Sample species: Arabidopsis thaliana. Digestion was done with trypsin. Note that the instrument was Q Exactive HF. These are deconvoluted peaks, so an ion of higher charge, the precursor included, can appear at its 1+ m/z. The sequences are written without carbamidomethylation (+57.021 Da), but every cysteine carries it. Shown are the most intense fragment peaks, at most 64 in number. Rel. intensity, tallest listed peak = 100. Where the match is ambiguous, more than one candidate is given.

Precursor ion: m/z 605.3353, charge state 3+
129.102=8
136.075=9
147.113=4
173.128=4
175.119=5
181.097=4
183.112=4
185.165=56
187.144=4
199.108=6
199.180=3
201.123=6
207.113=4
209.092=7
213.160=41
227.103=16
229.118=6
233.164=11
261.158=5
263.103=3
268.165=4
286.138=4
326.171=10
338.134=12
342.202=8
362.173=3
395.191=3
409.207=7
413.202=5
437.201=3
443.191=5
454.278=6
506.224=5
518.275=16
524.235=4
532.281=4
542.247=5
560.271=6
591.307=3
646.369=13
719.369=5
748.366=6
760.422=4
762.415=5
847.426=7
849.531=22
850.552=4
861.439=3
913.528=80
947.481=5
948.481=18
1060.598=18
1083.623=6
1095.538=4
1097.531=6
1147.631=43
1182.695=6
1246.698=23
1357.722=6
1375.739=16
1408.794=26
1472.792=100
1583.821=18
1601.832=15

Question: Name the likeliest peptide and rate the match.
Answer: LVEPEVSFPAVKPVM[Oxidation]R
Est. probability: 99%

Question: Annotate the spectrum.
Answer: 175.119 -> y1; 518.275 -> y4; 646.369 -> y5; 913.528 -> y8; 1060.598 -> y9; 1147.631 -> y10; 1246.698 -> y11; 1375.739 -> y12; 1472.792 -> y13; 1601.832 -> y14; 213.160 -> b2; 342.202 -> b3; 454.278 -> y4-CH4SO; 849.531 -> y8-CH4SO; 1083.623 -> y10-CH4SO; 1182.695 -> y11-CH4SO; 1357.722 -> y12-H2O; 1408.794 -> y13-CH4SO; 1583.821 -> y14-H2O; 185.165 -> a2; 199.108 -> int EP-CO; 201.123 -> int VE-CO; 209.092 -> int EP-H2O; 227.103 -> int EP; 229.118 -> int VE; 268.165 -> int PAV; 326.171 -> int VEP; 413.202 -> int PEVS; 560.271 -> int PEVSF

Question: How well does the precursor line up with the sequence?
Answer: By calculation the m/z is 605.3342, which means an error of +1.8 ppm.

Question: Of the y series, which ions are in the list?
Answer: y1, y4, y5, y8, y9, y10, y11, y12, y13 and y14.

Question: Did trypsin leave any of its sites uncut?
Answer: No missed cleavages.

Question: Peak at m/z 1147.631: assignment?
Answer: The identity of the m/z 1147.631 peak is y10: the last 10 residues (SFPAVKPVMR), charge 1+.